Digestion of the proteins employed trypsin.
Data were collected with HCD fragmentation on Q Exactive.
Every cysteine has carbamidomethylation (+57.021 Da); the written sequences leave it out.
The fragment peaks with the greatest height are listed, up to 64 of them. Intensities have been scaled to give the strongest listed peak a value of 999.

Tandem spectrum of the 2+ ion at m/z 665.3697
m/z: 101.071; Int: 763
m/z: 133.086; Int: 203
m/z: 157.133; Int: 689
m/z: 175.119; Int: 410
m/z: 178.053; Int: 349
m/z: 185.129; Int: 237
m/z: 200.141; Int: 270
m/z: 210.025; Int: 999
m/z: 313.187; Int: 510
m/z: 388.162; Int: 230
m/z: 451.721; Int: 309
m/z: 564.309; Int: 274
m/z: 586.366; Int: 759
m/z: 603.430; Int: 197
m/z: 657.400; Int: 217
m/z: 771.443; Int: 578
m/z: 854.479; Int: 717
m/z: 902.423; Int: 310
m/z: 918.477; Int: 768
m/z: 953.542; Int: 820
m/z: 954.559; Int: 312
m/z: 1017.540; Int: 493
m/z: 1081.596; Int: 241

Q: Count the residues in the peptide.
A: It has 12 residues.

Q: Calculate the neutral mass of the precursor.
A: Mass (neutral) 1328.725 Da, computed as (m/z − 1.00728) × 2.

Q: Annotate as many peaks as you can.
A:
ion	m/z
y1 +R	175.119
y5	586.366
y6 +A	657.400
y7 +N	771.443
y8 +M[Oxidation]	918.477
y9 +V	1017.540
b2 +AL	185.129
b3 +Q	313.187
y8-64	854.479
a2	157.133
immonium Q	101.071

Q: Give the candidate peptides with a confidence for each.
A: ALQVM[Oxidation]NAAQVLR
Confidence in the match: confident, 99%

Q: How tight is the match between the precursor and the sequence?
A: Calculated m/z 665.3690 implies an error of +1.0 ppm.

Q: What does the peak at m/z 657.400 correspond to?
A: The annotation at m/z 657.400 is y6, which stands for the last 6 residues (AAQVLR), charge 1+.